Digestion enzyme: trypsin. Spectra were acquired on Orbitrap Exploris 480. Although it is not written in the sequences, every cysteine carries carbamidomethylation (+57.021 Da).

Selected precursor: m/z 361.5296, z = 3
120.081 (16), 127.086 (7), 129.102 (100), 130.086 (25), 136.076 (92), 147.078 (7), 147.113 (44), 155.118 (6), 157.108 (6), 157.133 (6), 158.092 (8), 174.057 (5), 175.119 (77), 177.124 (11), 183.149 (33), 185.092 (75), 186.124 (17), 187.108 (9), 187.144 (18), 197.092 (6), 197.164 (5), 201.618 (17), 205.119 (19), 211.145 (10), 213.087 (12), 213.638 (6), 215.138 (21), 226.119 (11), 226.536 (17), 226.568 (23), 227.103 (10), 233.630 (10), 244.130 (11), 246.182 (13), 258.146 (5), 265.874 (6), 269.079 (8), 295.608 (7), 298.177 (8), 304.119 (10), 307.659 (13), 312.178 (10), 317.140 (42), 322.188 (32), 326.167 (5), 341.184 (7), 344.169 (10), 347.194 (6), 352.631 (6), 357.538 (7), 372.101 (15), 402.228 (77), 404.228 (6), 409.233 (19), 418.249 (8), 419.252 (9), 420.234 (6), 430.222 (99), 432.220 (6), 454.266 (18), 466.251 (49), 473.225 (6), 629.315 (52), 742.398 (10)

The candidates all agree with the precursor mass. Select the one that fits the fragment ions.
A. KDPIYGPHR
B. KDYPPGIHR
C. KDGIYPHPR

Result: A, KDPIYGPHR.

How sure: near certain, 99%
Ion assignments:
imm Y 136.076
y(1)-H2O 157.108
y(1)-NH3 158.092
y(1) 175.119
y(3)++ 205.119
b(2)-H2O 226.119
b(2)-NH3 227.103
y(4)++ 233.630
b(2) 244.130
y(2) 312.178
b(3) 341.184
y(3) 409.233
y(7)++ 420.234
b(4) 454.266
y(4) 466.251
y(5) 629.315
y(6) 742.398